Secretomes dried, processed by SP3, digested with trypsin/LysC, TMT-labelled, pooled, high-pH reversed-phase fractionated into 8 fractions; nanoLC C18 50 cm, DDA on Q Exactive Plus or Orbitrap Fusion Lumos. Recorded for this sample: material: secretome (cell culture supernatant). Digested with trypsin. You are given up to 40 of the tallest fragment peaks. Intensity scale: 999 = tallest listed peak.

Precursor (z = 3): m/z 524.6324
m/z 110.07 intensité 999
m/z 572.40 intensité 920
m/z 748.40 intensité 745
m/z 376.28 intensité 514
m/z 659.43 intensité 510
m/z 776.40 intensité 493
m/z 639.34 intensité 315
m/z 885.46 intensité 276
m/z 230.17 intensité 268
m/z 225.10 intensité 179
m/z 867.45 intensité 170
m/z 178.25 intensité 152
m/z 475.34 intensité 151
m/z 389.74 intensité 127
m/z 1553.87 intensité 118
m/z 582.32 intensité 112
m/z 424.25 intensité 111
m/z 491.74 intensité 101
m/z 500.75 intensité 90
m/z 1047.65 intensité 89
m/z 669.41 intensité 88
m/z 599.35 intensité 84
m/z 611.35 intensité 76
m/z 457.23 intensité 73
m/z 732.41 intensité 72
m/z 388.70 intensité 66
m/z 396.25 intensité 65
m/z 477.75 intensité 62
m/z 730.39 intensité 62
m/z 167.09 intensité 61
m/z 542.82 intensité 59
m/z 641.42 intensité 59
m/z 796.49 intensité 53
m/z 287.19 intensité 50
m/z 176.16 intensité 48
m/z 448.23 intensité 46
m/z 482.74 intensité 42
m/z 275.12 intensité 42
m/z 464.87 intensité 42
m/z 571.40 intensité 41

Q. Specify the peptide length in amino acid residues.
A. Peptide length = 11 residues.

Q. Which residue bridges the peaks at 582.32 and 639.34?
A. The gap amounts to 57.02; the matching residue is glycine (G) at residue mass 57.02.

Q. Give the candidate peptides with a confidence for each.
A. (tmt)-GHTGGHHSPVK(tmt) 99%

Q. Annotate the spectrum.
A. y1 = 376.28; y2 = 475.34; y3 = 572.40; y4 = 659.43; y5 = 796.49; b1 = 287.19; b2 = 424.25; b4 = 582.32; b5 = 639.34; b6 = 776.40; b6²⁺ = 388.70; b7²⁺ = 457.23; b8²⁺ = 500.75; y4-H2O = 641.42; y5-H2O²⁺ = 389.74; b7-H2O²⁺ = 448.23; b8-H2O²⁺ = 491.74; a2 = 396.25; a5 = 611.35; a6 = 748.40; internal-HS = 225.10; internal-HH = 275.12; immonium H = 110.07; cleaved tag = 230.17

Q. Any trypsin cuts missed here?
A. None were missed.

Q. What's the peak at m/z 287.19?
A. What appears at m/z 287.19 is b1, namely the first residue (G), charge 1+.